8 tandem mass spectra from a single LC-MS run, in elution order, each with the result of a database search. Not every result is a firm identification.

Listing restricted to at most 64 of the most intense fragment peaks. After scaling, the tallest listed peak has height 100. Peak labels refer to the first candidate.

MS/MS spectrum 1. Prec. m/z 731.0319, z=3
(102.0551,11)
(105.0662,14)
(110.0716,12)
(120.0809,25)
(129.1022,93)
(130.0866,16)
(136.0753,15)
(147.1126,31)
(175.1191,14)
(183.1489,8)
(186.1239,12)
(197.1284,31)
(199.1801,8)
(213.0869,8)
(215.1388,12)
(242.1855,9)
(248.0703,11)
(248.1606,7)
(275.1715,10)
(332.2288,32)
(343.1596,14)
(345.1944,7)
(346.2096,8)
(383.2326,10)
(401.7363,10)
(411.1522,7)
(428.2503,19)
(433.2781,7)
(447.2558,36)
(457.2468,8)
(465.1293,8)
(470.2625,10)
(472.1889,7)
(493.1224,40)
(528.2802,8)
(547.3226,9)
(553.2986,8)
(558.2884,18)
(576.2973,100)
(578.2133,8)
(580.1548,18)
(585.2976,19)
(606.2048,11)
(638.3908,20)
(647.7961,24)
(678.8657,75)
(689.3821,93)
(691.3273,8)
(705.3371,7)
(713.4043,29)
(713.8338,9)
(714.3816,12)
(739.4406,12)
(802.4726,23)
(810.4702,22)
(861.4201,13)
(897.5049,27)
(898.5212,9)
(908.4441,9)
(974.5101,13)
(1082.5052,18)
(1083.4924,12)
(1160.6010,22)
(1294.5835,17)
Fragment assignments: y1 = 147.1126, y3 = 332.2288, y4 = 447.2558, y5 = 576.2973, y6 = 689.3821, y6²⁺ = 345.1944, y7 = 802.4726, y7²⁺ = 401.7363, y9 = 1082.5052, y11 = 1294.5835, y11²⁺ = 647.7961, b2 = 242.1855, b4 = 428.2503, b6 = 638.3908, b7 = 739.4406, b8 = 810.4702, b9 = 897.5049, y1-H2O = 129.1022, y1-NH3 = 130.0866, y5-H2O = 558.2884, internal KG = 186.1239, internal LT-H2O = 197.1284, internal PD = 213.0869, internal LT = 215.1388, internal PLTAS = 470.2625, internal PDC[+47.9847]E = 493.1224, internal PDC[+47.9847]EI = 606.2048, imm E = 102.0551
Candidates:
#1 LKGEPLTASPDC[+47.9847]EIIEDGKK: 0.90
Monoisotopic mass: 2190.0726 Da
Protein: Titin (Ttn, A2ASS6)
Position in protein: 13574-13593
Species: Mus musculus

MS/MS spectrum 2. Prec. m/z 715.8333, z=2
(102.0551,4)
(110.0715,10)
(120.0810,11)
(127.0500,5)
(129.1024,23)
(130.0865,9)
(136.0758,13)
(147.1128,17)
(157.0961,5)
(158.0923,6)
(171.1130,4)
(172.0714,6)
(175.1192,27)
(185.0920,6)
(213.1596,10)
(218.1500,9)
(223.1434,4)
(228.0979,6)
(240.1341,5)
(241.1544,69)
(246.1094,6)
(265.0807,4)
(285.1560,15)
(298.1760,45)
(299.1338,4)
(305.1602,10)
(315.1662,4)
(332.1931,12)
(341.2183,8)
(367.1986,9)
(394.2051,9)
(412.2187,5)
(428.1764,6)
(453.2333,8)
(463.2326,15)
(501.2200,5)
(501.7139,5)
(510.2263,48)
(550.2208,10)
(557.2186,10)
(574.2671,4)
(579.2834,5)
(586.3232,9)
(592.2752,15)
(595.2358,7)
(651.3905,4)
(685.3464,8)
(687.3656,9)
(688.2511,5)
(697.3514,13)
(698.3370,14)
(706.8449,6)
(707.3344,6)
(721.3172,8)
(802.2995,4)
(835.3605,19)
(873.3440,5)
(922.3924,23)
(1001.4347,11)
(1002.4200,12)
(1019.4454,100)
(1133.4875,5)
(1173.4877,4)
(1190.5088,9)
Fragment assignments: y1 = 147.1128, y2 = 218.1500, y3 = 332.1931, y4 = 463.2326, y5 = 592.2752, y6 = 721.3172, y7 = 835.3605, y8 = 922.3924, y9 = 1019.4454, y9²⁺ = 510.2263, y10 = 1133.4875, y11 = 1190.5088, b2 = 241.1544, b3 = 298.1760, b4 = 412.2187, y1-H2O = 129.1024, y1-NH3 = 130.0865, y3-NH3 = 315.1662, y5-H2O = 574.2671, y9-H2O = 1001.4347, y9-NH3 = 1002.4200, y9-H2O²⁺ = 501.2200, y9-NH3²⁺ = 501.7139, y11-NH3 = 1173.4877, b2-H2O = 223.1434, b4-H2O = 394.2051, a2 = 213.1596, internal PS-CO = 157.0961, internal LG = 171.1130, internal GN = 172.0714, internal PS = 185.0920, internal LGN = 285.1560, internal NPS = 299.1338, internal PSNE = 428.1764, internal PSNEE = 557.2186, imm E = 102.0551
Candidates:
#1 [+27.9949]-VLGNPSNEEMNAK: 0.85
#2 none of these: 0.15
Monoisotopic mass: 1429.6507 Da
Protein: Myosin light chain 1/3, skeletal muscle isoform (Myl1, P05977)
Position in protein: 88-100
Species: Mus musculus

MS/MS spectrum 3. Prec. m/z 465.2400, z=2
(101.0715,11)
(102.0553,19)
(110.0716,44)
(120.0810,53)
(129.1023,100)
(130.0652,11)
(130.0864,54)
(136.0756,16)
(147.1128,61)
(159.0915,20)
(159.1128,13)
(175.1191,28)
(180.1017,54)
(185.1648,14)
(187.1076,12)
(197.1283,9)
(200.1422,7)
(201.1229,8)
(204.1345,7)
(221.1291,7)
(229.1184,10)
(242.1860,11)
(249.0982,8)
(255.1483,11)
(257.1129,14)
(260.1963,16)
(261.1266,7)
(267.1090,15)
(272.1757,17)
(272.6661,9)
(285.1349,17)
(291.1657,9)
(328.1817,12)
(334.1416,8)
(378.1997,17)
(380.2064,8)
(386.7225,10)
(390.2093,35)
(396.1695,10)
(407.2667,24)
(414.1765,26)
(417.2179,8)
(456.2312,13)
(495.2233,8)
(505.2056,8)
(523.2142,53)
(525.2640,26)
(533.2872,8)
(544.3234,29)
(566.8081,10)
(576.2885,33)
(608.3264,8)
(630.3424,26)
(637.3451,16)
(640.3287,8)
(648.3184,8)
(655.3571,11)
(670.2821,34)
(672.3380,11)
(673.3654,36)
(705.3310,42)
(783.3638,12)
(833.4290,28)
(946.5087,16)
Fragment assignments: y1 = 147.1128, y2 = 260.1963, y3 = 407.2667, y4 = 544.3234, y4²⁺ = 272.6661, y5 = 673.3654, y6²⁺ = 386.7225, b2 = 257.1129, b4 = 523.2142, b5 = 670.2821, b6 = 783.3638, y1-H2O = 129.1023, y1-NH3 = 130.0864, y2-H2O = 242.1860, y5-H2O = 655.3571, y5-H2O²⁺ = 328.1817, b4-H2O = 505.2056, a2 = 229.1184, precursor-H2O²⁺ = 456.2312, internal EHF-H2O = 396.1695, internal EHF = 414.1765, imm E = 102.0553, imm H = 110.0716, imm F = 120.0810
Candidates:
#1 [+27.9949]-EVEHFLK: 0.85
#2 none of these: 0.15
Monoisotopic mass: 928.4654 Da

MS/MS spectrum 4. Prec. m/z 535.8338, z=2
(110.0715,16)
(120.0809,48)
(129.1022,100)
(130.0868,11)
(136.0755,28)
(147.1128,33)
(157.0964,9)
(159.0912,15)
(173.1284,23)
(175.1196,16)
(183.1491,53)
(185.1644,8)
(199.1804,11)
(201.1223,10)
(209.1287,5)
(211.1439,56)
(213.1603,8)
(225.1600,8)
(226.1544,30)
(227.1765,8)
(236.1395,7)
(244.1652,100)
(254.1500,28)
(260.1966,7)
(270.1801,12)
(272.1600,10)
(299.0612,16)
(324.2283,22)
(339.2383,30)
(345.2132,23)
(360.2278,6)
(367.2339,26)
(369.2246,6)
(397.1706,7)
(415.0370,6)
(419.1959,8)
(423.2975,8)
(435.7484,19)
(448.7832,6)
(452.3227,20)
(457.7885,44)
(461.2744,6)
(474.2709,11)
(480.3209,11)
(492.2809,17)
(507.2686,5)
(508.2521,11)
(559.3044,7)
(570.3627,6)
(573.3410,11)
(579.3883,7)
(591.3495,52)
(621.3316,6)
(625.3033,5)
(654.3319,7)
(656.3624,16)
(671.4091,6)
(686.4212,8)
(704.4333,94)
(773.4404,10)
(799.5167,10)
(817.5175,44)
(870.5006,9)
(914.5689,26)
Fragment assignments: y1 = 147.1128, y2 = 244.1652, y3 = 345.2132, y4 = 492.2809, y5 = 591.3495, y6 = 704.4333, y7 = 817.5175, y8 = 914.5689, y8²⁺ = 457.7885, b2 = 254.1500, b3 = 367.2339, b4 = 480.3209, b5 = 579.3883, y1-NH3 = 130.0868, y4-H2O = 474.2709, y5-H2O = 573.3410, y6-H2O = 686.4212, y8-H2O²⁺ = 448.7832, b2-H2O = 236.1395, a1 = 129.1022, a2 = 226.1544, a3 = 339.2383, a4 = 452.3227, internal PL-CO = 183.1491, internal IV-CO = 185.1644, internal LI-CO = 199.1804, internal PL = 211.1439, internal IV = 213.1603, internal LI = 227.1765, internal PLI = 324.2283, internal IVF = 360.2278, internal PLIV = 423.2975, internal IVFT = 461.2744, internal PLIVF = 570.3627, internal PLIVFT = 671.4091, imm F = 120.0809
Candidates:
#1 K[+27.9949]PLIVFTPK: 0.75
#2 [+27.9949]-KPLIVFTPK: 0.15
Positional isomers that this scan does not fully resolve.

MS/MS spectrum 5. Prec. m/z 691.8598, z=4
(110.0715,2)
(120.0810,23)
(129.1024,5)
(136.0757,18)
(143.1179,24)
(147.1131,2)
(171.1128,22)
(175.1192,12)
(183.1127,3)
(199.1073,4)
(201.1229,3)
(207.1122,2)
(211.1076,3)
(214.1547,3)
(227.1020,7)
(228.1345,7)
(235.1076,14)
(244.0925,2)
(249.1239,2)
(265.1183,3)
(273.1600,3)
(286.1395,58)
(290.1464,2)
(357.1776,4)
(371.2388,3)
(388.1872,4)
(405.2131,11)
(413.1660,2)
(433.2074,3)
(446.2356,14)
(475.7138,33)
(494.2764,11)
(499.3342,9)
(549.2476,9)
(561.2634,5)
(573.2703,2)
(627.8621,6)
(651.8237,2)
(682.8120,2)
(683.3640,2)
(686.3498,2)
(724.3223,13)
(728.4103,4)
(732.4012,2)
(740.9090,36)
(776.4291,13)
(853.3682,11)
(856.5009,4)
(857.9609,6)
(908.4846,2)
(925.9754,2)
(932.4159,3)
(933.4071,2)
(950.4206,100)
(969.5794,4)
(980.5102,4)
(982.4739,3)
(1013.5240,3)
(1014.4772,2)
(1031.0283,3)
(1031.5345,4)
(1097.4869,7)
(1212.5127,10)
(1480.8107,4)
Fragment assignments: y1 = 175.1192, y3 = 371.2388, y4 = 499.3342, y6 = 728.4103, y7 = 856.5009, y8 = 969.5794, y11²⁺ = 627.8621, y13 = 1480.8107, y13²⁺ = 740.9090, y13³⁺ = 494.2764, y14²⁺ = 776.4291, y15²⁺ = 857.9609, y16²⁺ = 908.4846, y18²⁺ = 980.5102, y19²⁺ = 1031.0283, b2 = 228.1345, b3 = 357.1776, y13-NH3²⁺ = 732.4012, b2-NH3 = 211.1076, b5-H2O = 573.2703, b6-H2O = 686.3498, internal GEV = 286.1395, internal PEGE = 413.1660, internal TYAP = 433.2074, imm F = 120.0810, imm Y = 136.0757, y19²⁺+i = 1031.5345
Candidates:
#1 LNEFSITGSTYAPEGEVLKNDKPVR: 0.99
Monoisotopic mass: 2763.4079 Da
Protein: Sarcoplasmic/endoplasmic reticulum calcium ATPase 1 (Atp2a1, Q8R429)
Position in protein: 379-403
Species: Mus musculus
Specificity: one end was not made by the enzyme

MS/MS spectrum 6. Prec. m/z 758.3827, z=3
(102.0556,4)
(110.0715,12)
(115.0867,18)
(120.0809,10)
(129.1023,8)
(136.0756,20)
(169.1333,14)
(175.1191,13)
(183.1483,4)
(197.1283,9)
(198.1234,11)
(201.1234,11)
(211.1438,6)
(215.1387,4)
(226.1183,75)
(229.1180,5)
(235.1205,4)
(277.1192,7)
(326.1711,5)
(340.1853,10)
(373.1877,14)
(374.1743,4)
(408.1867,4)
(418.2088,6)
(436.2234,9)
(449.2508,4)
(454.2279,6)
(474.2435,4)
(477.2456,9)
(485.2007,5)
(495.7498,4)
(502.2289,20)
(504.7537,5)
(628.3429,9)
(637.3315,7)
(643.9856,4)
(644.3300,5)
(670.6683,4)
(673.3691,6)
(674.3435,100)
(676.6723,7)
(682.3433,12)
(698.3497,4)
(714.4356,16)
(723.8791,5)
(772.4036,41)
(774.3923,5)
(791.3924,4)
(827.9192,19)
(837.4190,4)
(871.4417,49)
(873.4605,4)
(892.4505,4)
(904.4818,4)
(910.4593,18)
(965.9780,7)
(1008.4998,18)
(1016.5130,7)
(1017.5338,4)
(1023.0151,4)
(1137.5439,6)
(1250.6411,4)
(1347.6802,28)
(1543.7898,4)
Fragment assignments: y1 = 175.1191, y5 = 637.3315, y6 = 774.3923, y7 = 871.4417, y7²⁺ = 436.2234, y8 = 1008.4998, y8²⁺ = 504.7537, y9 = 1137.5439, y11 = 1347.6802, y11²⁺ = 674.3435, y12²⁺ = 723.8791, y13 = 1543.7898, y13²⁺ = 772.4036, y15²⁺ = 910.4593, y17²⁺ = 1023.0151, y17³⁺ = 682.3433, b2 = 229.1180, b3 = 326.1711, b4 = 454.2279, y8-H2O²⁺ = 495.7498, y14-H2O²⁺ = 827.9192, y16-NH3²⁺ = 965.9780, a2 = 201.1234, internal PV-CO = 169.1333, internal LP-CO = 183.1483, internal PV = 197.1283, internal PQ-CO = 198.1234, internal LP = 211.1438, internal PQ = 226.1183, internal HP = 235.1205, internal FE = 277.1192, internal PLE = 340.1853, internal PQF = 373.1877, internal PLEH = 477.2456, internal PQFE = 502.2289, internal PVPLEH = 673.3691, internal PQFEPV = 698.3497, imm E = 102.0556, imm H = 110.0715, imm F = 120.0809, imm Y = 136.0756
Candidates:
#1 [+27.9949]-SLPQFEPVPLEHPHYEVAR: 0.70
#2 S[+27.9949]LPQFEPVPLEHPHYEVAR: 0.20
#3 none of these: 0.10
Positional isomers that this scan does not fully resolve.
Protein: Ryanodine receptor 1 (Ryr1, E9PZQ0)
Position in protein: 1242-1260
Species: Mus musculus

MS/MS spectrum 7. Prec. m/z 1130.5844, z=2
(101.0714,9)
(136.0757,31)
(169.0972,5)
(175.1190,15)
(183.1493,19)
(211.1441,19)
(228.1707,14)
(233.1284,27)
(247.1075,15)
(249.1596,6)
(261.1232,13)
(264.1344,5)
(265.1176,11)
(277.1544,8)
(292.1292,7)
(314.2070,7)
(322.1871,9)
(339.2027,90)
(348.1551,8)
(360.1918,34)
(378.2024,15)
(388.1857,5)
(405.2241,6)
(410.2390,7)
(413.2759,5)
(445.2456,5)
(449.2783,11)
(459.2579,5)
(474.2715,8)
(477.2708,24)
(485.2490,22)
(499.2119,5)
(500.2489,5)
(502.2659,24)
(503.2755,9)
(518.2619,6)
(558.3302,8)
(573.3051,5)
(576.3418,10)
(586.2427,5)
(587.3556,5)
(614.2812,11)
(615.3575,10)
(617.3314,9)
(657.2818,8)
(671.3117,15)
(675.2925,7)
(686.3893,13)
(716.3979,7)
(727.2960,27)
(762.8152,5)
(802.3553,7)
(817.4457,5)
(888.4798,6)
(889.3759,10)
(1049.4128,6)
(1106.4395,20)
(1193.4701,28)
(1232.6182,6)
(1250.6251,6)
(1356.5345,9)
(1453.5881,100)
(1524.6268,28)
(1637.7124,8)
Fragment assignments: y5 = 503.2755, y16²⁺ = 888.4798, b5 = 614.2812, imm Q = 101.0714, imm Y = 136.0757
Candidates:
#1 [+27.9949]-INTQEYLDVLGRPMVLAGDK: 0.35
#2 none of these: 0.65

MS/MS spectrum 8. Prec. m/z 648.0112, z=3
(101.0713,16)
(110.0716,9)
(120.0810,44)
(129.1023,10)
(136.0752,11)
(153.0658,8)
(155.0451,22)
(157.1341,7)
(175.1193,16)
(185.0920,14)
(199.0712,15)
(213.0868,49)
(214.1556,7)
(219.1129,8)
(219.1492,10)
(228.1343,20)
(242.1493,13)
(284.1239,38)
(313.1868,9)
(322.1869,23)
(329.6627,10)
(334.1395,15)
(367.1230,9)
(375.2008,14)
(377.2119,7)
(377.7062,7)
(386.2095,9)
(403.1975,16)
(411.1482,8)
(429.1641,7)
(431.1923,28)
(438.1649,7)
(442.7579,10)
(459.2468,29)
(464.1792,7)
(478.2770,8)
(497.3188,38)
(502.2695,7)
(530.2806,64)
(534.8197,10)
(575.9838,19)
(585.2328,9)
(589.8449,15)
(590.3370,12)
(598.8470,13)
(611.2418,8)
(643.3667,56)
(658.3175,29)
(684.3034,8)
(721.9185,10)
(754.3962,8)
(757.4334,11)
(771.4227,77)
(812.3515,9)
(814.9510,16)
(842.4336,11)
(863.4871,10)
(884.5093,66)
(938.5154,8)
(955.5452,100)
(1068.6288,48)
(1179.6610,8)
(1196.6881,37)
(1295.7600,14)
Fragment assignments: y1 = 175.1193, y2 = 322.1869, y3 = 459.2468, y4 = 530.2806, y5 = 643.3667, y6 = 771.4227, y7 = 884.5093, y7²⁺ = 442.7579, y8 = 955.5452, y8²⁺ = 478.2770, y9 = 1068.6288, y9²⁺ = 534.8197, y10 = 1196.6881, y10²⁺ = 598.8470, y11 = 1295.7600, y12²⁺ = 721.9185, y13²⁺ = 757.4334, y14²⁺ = 814.9510, y15³⁺ = 575.9838, b4 = 429.1641, y6-NH3 = 754.3962, y6-NH3²⁺ = 377.7062, y8-NH3 = 938.5154, y10-NH3 = 1179.6610, y10-NH3²⁺ = 590.3370, b2-H2O = 199.0712, b4-H2O = 411.1482, internal SP = 185.0920, internal PD = 213.0868, internal QI-CO = 214.1556, internal AF = 219.1129, internal VQ = 228.1343, internal QI = 242.1493, internal PDA = 284.1239, internal QIA = 313.1868, internal DAF = 334.1395, internal FVQ = 375.2008, internal PDAF = 431.1923, internal PDAFVQ = 658.3175, imm Q = 101.0713, imm H = 110.0716, imm F = 120.0810
Candidates:
#1 [+27.9949]-TSPDAFVQIALQLAHFR: 0.60
#2 TS[+27.9949]PDAFVQIALQLAHFR: 0.20
#3 T[+27.9949]SPDAFVQIALQLAHFR: 0.10
Positional isomers that this scan does not fully resolve.
Protein: Carnitine O-palmitoyltransferase 1, muscle isoform (Cpt1b, Q924X2)
Position in protein: 564-580
Species: Mus musculus

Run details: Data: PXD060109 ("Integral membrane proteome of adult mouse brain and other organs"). The biological source of the sample is Mus musculus. The sample: genotype: wild type; material: skeletal muscle; extract: integral membrane fraction (carbonate-extracted); time: adult. Proteins were digested with trypsin.